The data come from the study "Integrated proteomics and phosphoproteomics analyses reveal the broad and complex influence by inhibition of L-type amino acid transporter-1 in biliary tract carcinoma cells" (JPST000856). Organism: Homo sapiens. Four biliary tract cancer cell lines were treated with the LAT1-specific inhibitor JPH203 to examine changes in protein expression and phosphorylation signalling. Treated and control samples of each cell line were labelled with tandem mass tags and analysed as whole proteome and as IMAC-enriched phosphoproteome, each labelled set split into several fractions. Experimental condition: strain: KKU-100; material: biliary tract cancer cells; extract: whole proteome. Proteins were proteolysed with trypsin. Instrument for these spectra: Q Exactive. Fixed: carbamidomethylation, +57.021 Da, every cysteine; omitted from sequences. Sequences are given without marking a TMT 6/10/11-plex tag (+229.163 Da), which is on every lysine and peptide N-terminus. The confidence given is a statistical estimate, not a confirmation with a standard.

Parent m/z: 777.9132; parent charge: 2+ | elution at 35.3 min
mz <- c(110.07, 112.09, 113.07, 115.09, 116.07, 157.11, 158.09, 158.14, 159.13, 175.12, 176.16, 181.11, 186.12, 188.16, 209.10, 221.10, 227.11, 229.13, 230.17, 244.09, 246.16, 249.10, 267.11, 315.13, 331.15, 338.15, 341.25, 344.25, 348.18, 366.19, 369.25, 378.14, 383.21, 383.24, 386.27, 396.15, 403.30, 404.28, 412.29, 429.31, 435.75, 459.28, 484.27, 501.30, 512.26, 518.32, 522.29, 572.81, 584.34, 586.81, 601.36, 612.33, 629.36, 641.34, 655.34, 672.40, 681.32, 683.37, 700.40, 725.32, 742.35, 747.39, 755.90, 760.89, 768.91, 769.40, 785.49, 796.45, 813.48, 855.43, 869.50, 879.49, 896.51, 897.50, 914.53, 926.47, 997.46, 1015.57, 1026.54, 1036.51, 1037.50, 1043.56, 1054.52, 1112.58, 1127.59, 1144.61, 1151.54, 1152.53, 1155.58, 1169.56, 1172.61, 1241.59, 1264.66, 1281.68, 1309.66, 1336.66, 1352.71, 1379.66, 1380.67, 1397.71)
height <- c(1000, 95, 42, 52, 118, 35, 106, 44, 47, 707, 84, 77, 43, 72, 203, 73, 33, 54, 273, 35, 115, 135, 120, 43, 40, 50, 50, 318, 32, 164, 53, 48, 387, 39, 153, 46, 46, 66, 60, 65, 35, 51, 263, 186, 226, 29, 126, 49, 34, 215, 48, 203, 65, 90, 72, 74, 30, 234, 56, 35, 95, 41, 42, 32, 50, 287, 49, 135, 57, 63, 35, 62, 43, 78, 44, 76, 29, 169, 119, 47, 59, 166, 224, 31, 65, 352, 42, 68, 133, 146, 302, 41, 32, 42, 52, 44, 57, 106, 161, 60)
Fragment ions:
ion	m/z
y1	175.12
y2	246.16
y3	383.21
y4	512.26
y6	742.35
y7	855.43
y8	926.47
y9	1054.52
y10	1169.56
b1	386.27
b2	501.30
b3	629.36
b4	700.40
b5	813.48
b6	914.53
b7	1043.56
b7++	522.29
b8	1172.61
b8++	586.81
b9	1309.66
b9++	655.34
y1-H2O	157.11
y1-NH3	158.09
y2-NH3	229.13
y3-NH3	366.19
y6-NH3	725.32
y9-H2O	1036.51
y9-NH3	1037.50
y10-H2O	1151.54
y10-NH3	1152.53
b2-NH3	484.27
b3-NH3	612.33
b4-NH3	683.37
b5-NH3	796.45
b6-H2O	896.51
b6-NH3	897.50
b7-NH3	1026.54
b8-NH3	1155.58
a3	601.36
a4	672.40
a5	785.49
a7	1015.57
a8	1144.61
a9	1281.68
p-H2O++	768.91
p-NH3++	769.40
int. HA-CO	181.11
int. HA	209.10
int. DQ	244.09
int. EH-H2O	249.10
int. EH	267.11
int. DQA	315.13
int. EHA	338.15
int. EEH-H2O	378.14
int. EEH	396.15
immonium H	110.07
immonium R-NH3	112.09
cleaved tag	230.17
ID: RDQALTEEHAR [secure]
Elemental formula: C61[13C]4H108N21[15N]O22 | Precursor mass error: +0.3 ppm | Source protein: Alpha-actinin-1 (ACTN1, P12814) | Taxon: Homo sapiens | Measured neutral mass: 1553.812 Da | Stretches of unproven order: none